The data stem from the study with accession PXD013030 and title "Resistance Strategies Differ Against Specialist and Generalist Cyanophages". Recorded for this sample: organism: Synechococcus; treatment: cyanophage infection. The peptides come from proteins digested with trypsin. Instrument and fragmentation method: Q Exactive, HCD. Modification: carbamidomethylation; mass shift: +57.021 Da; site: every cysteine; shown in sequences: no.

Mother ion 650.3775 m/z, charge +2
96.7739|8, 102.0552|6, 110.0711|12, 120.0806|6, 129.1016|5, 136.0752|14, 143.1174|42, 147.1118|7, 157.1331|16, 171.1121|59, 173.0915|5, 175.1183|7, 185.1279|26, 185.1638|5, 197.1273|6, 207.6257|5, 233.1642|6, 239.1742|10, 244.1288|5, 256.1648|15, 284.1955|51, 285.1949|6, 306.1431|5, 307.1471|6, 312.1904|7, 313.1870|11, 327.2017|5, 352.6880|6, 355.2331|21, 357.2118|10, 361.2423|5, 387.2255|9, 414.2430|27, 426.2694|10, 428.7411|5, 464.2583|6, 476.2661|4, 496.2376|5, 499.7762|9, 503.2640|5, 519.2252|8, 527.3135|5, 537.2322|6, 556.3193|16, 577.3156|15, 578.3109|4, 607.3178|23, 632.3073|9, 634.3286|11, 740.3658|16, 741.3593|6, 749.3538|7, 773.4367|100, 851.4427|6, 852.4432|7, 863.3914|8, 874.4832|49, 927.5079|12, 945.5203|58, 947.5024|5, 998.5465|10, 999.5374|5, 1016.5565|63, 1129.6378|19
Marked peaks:
147.1118: y1 +K
361.2423: y3 +TI
476.2661: y4 +D
577.3156: y5 +T
773.4367: y7 +PV
387.2255: y7^2
874.4832: y8 +T
945.5203: y9 +A
1016.5565: y10 +A
1129.6378: y11 +I
171.1121: b2 +AV
284.1955: b3 +I
355.2331: b4 +A
426.2694: b5 +A
527.3135: b6 +T
129.1016: y1-H2O
428.7411: y8-H2O^2
927.5079: y9-H2O
464.2583: y9-H2O^2
998.5465: y10-H2O
999.5374: y10-NH3
499.7762: y10-H2O^2
556.3193: y11-H2O^2
143.1174: a2
157.1331: internal-IA-CO
173.0915: internal-AT
185.1279: internal-IA
197.1273: internal-PV
244.1288: internal-AAT
256.1648: internal-IAA
357.2118: internal-IAAT
Sequence: AVIAATPVTDTIK, confident, 99%
Chemical formula: C58H102N14O19
Theoretical neutral mass: 1298.7446 Da
Error: -3.2 ppm
Intensity explained: 71%
Neutral mass: 1298.740 Da